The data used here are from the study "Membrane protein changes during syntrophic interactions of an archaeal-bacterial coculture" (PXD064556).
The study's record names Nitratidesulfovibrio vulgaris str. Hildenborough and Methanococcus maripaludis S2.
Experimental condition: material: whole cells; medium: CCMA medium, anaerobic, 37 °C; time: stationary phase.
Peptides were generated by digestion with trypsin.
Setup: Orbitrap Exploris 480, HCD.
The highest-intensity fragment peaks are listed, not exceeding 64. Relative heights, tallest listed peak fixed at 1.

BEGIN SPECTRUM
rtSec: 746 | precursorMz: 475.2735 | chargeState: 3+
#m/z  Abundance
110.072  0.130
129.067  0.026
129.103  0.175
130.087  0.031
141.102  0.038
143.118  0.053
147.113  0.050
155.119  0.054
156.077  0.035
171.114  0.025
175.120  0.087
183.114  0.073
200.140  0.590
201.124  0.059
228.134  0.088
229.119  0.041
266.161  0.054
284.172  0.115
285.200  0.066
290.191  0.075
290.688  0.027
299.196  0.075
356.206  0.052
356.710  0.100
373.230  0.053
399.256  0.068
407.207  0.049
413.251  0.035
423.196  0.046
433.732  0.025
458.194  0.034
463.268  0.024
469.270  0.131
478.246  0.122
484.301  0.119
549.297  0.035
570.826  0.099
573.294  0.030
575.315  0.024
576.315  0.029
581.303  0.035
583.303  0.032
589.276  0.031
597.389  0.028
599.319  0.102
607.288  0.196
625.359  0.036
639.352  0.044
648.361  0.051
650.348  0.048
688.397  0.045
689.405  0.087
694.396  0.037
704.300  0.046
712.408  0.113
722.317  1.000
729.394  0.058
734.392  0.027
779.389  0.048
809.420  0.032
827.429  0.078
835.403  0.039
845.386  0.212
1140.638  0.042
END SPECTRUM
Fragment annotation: 147.113 is y1, 284.172 is y2, 599.319 is y5, 827.429 is y7, 356.206 is b3, 484.301 is b4, 597.389 is b5, 299.196 is b5++, 712.408 is b6, 356.710 is b6++, 413.251 is b7++, 1140.638 is b10, 570.826 is b10++, 639.352 is b11++, 129.103 is y1-H2O, 130.087 is y1-NH3, 266.161 is y2-H2O, 581.303 is y5-H2O, 809.420 is y7-H2O, 625.359 is y11-H2O++, 290.191 is b5-H2O++, 694.396 is b6-H2O, 469.270 is precursor-H2O+++, 110.072 is H immonium
Possible peptides:
- RAQKLDLSLDHK [99%]
Modifications: none
Chemical formula: C61H106N20O19
Share of listed intensity explained: 32%
Bond coverage: 7 of 11
From protein: Adenosylhomocysteinase (ahcY, Q72EH1)
Location: 6-17
Neutral mass: 1422.799 Da
Order not fixed by the main ion series: R1-Q3, S8-D10
Probably mixed in: NIDEATMR (2+, m/z 475.23): 175.120 is y1, 228.134 is b2, 407.207 is y3, 478.246 is y4, 607.288 is y5, 722.317 is y6, 835.403 is y7